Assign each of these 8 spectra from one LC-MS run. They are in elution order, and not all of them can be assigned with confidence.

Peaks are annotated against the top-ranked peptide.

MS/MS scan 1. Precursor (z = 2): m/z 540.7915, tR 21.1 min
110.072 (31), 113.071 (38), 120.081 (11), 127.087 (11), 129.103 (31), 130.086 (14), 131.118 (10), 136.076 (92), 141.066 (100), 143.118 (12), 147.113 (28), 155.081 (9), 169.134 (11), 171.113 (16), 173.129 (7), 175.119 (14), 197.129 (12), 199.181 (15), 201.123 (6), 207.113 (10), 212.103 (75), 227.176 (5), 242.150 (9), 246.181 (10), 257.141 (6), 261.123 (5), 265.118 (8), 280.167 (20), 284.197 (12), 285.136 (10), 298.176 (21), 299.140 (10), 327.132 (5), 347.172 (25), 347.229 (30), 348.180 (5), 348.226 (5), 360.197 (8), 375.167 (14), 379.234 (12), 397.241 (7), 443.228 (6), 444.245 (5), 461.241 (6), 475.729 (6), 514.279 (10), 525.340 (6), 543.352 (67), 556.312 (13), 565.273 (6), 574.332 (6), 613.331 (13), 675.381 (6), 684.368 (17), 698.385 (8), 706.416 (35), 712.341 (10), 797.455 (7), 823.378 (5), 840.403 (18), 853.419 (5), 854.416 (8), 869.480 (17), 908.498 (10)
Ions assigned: 113.071 a2, 129.103 y1-H2O, 130.086 y1-NH3, 136.076 immonium Y, 141.066 b2, 147.113 y1, 169.134 internal PV-CO, 173.129 internal VT-CO, 197.129 internal PV, 201.123 internal VT, 212.103 b3, 246.181 y2, 261.123 internal YP, 280.167 internal PVT-H2O, 298.176 internal PVT, 299.140 internal YY-CO, 327.132 internal YY, 347.172 a4, 347.229 y3, 375.167 b4, 461.241 internal YPVT, 525.340 y5-H2O, 543.352 y5, 706.416 y6, 869.480 y7
Rank 1: (+26.02)-GGAYYPVTVK
Conf.: 90%
Modifications: an acetaldehyde adduct on the N-terminus
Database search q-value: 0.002

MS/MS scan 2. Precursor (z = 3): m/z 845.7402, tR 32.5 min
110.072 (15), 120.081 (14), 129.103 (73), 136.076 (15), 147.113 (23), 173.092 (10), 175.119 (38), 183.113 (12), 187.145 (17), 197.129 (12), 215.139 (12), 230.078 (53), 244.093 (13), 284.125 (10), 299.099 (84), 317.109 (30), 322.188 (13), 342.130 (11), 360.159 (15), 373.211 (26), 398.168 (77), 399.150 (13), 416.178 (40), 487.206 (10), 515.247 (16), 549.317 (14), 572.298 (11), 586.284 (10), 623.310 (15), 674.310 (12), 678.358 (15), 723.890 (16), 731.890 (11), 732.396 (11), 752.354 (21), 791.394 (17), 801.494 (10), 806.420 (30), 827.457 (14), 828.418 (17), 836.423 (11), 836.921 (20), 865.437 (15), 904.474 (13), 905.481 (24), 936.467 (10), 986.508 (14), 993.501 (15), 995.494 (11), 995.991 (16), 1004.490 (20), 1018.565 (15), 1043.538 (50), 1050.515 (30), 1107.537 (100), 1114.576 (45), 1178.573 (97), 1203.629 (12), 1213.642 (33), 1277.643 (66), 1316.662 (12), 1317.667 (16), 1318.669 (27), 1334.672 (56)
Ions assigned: 120.081 immonium F, 175.119 y1, 187.145 a2, 197.129 b2-H2O, 215.139 b2, 322.188 y2, 342.130 internal PDE, 399.150 internal PDEG, 549.317 y4, 678.358 y5, 731.890 y13^2, 732.396 y13^2+i, 806.420 y6, 905.481 y7, 995.494 y18-H2O^2, 995.991 y18-NH3^2, 1004.490 y18^2, 1316.662 y12-H2O, 1317.667 y12-H2O+i, 1334.672 y12
Rank 1: ITSEN(-17.03)PDEGFKPSSGTVQELNFR
Conf.: 35%
Other contenders: something else, 65%

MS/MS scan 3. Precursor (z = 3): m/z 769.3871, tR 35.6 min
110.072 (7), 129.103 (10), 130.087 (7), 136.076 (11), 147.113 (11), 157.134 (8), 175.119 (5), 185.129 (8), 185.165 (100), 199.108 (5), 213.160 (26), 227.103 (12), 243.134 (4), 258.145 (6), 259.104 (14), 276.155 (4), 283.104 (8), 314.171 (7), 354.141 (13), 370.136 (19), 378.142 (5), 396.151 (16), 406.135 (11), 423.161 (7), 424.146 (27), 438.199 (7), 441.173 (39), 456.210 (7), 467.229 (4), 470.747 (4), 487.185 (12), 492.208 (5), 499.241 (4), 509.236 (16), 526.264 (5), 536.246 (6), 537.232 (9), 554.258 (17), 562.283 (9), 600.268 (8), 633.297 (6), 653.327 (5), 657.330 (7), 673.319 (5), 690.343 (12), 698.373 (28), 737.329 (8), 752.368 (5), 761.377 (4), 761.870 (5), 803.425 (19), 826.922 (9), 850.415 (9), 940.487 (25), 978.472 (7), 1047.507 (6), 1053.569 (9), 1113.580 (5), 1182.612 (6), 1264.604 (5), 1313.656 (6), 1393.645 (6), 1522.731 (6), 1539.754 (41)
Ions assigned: 110.072 immonium H, 129.103 y1-H2O, 130.087 y1-NH3, 147.113 y1, 157.134 internal AL-CO, 185.129 internal AL, 185.165 a2, 199.108 internal PE-CO, 213.160 b2, 227.103 internal PE, 243.134 internal EI, 258.145 y2-H2O, 276.155 y2, 470.747 y8^2, 487.185 internal PEME, 562.283 y5, 600.268 internal PEMEI, 657.330 y11^2, 673.319 y6-NH3, 690.343 y6, 737.329 internal PEMEIH, 752.368 b14^2, 761.377 y13-H2O^2, 761.870 y13-NH3^2, 803.425 y7, 826.922 y14^2, 940.487 y8, 1053.569 y9, 1182.612 y10, 1313.656 y11, 1522.731 y13-NH3, 1539.754 y13
Rank 1: LVSDGQ(-17.03)ALPEMEIHLQTNAEK
Conf.: 65%
Other contenders: something else, 35%

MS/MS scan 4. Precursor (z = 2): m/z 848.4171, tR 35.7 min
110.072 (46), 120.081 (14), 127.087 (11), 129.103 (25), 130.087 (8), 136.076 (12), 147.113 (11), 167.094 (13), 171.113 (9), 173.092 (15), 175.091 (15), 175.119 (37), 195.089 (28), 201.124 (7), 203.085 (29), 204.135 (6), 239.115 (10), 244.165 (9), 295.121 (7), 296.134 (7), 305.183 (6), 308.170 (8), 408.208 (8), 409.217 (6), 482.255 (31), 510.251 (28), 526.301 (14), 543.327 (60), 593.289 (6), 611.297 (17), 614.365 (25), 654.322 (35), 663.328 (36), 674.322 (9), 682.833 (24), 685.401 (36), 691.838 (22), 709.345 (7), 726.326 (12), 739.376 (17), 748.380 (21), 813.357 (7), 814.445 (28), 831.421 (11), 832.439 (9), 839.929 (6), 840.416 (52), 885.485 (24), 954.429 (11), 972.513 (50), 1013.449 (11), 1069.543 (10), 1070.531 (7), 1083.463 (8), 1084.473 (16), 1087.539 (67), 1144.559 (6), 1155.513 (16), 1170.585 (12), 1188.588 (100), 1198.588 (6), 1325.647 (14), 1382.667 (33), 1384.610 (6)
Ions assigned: none
Rank 1: not identified

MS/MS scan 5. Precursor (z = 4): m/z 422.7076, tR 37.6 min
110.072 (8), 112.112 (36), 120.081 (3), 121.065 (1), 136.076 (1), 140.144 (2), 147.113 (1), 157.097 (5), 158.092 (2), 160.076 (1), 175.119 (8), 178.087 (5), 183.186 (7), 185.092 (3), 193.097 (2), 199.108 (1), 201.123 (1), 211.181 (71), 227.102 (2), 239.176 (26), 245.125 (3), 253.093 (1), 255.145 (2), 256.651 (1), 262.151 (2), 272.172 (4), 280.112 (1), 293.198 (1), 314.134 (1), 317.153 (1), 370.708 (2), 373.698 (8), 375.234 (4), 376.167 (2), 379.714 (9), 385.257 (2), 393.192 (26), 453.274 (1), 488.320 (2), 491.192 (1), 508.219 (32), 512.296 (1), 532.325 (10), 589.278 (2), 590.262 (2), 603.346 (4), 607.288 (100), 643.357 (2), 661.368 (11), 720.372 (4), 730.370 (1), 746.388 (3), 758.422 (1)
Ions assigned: 110.072 immonium H, 120.081 immonium F, 136.076 immonium Y, 158.092 y1-NH3, 175.119 y1, 178.087 a1, 370.708 y6^2, 375.234 y3, 488.320 y4, 603.346 y5
Rank 1: (+42.01)-YEDHTIFHDISLR
Conf.: 35%
Other contenders: something else, 65%

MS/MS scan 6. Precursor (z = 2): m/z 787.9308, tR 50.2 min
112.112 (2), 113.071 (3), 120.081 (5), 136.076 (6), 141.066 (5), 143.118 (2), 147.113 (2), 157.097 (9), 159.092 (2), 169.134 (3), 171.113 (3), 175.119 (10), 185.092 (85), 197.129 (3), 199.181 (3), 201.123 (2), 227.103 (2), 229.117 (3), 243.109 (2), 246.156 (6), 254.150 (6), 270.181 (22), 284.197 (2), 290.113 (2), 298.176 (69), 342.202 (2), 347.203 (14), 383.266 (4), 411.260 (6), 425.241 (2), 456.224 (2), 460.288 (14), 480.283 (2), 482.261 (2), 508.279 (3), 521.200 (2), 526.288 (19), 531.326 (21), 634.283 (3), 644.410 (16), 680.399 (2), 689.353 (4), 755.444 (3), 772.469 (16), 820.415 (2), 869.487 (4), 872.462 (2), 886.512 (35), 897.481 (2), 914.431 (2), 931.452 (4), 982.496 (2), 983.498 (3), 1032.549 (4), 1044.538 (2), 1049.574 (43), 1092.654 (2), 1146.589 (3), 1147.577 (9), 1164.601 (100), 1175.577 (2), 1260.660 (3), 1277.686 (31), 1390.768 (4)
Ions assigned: 136.076 immonium Y, 143.118 internal GL-CO, 157.097 a2, 171.113 internal GL, 175.119 y1, 185.092 b2, 201.123 internal ID-CO, 229.117 internal ID, 243.109 internal NQ, 246.156 y2, 270.181 a3, 284.197 internal GLI, 298.176 b3, 342.202 internal LID, 347.203 y3, 383.266 a4, 411.260 b4, 460.288 y4, 508.279 b5-H2O, 521.200 internal DYNQ, 526.288 b5, 531.326 y5, 644.410 y6, 689.353 b6, 755.444 y7-NH3, 772.469 y7, 869.487 y8-NH3, 886.512 y8, 914.431 b8-NH3, 931.452 b8, 1032.549 y9-NH3, 1044.538 b9, 1049.574 y9, 1146.589 y10-H2O, 1147.577 y10-NH3, 1164.601 y10, 1260.660 y11-NH3, 1277.686 y11, 1390.768 y12
Rank 1: (+26.02)-TGLIDYNQLALTAR
Conf.: 80%
Other contenders: something else, 20%

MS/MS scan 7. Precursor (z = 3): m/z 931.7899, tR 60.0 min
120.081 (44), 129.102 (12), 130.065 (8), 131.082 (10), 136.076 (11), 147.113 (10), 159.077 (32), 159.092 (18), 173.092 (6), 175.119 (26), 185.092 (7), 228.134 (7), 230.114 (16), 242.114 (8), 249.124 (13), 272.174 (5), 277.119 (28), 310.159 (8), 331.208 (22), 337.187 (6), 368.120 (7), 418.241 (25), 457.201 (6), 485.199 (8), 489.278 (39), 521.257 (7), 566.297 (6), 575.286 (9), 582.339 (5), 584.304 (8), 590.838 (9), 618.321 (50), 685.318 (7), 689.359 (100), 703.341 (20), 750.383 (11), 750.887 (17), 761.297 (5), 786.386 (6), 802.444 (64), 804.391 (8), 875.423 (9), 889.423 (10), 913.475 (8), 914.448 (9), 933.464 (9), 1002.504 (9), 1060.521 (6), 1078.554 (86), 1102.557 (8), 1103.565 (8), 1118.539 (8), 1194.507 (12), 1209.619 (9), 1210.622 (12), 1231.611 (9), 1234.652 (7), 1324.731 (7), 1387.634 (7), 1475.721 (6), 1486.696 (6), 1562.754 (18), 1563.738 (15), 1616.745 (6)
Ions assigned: 120.081 immonium F, 131.082 a2, 136.076 immonium Y, 159.077 b2, 159.092 immonium W, 175.119 y1, 230.114 b3, 242.114 internal PGS, 249.124 internal FE-CO, 277.119 internal FE, 331.208 y3, 418.241 y4, 489.278 y5, 566.297 b7-H2O, 575.286 internal PGSLGY, 584.304 b7, 618.321 y6, 689.359 y7, 786.386 b9-H2O, 802.444 y8, 804.391 b9, 913.475 y9-H2O, 1078.554 y10, 1231.611 b12, 1234.652 y12, 1475.721 y15, 1562.754 y16, 1616.745 b17
Rank 1: SAAPGSLGYQWLSD(-18.01)GSGVFEIAEASGVR
Conf.: 40%
Other contenders: SAAPGSLGYQWLSDGS(-18.01)GVFEIAEASGVR, 35%; SAAPGSLGYQWLS(-18.01)DGSGVFEIAEASGVR, 10%
The site of the modification is ambiguous.

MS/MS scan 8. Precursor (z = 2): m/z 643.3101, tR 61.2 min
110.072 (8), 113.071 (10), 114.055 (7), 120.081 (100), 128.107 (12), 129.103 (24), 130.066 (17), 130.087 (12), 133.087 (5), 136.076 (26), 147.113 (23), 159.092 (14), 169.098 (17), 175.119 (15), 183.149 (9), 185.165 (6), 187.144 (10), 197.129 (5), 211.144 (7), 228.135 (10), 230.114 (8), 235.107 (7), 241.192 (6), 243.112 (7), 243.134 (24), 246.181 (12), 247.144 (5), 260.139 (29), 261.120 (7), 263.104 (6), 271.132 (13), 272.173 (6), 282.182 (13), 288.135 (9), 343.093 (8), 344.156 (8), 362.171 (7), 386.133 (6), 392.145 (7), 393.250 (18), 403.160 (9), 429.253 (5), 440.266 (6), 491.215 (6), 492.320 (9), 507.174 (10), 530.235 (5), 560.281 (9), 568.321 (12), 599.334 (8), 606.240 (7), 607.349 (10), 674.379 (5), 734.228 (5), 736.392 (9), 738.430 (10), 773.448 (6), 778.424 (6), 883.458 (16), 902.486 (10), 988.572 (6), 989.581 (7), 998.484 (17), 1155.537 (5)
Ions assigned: 113.071 a1, 120.081 immonium F, 129.103 y1-H2O, 130.087 y1-NH3, 147.113 y1, 246.181 y2, 260.139 a2, 288.135 b2, 362.171 internal DVF, 386.133 b3-NH3, 392.145 internal DFE, 393.250 y3, 403.160 b3, 491.215 internal FEDV, 492.320 y4, 507.174 internal DFED, 607.349 y5, 736.392 y6, 883.458 y7, 998.484 y8
Rank 1: (+26.02)-NFDFEDVFVK
Conf.: 85%
Other contenders: something else, 15%
Modifications: an acetaldehyde adduct on the N-terminus
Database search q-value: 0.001

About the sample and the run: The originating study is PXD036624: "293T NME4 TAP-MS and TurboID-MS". The sample analysed here came from Homo sapiens. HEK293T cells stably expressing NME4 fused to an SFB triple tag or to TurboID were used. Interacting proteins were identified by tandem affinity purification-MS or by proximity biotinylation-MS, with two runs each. Stable HEK293T cells expressing SFB-tagged or TurboID-fused NME4; membrane and soluble fractions pooled; affinity purification (TAP or streptavidin); SDS-PAGE gel bands in-gel trypsin digested; nano reverse-phase C18 LC-MS/MS on an Orbitrap. Conditions of this sample: strain: HEK293T; material: cells; treatment: bait: NME4. Digested with trypsin. Instrument = Q Exactive HF; fragmentation = HCD.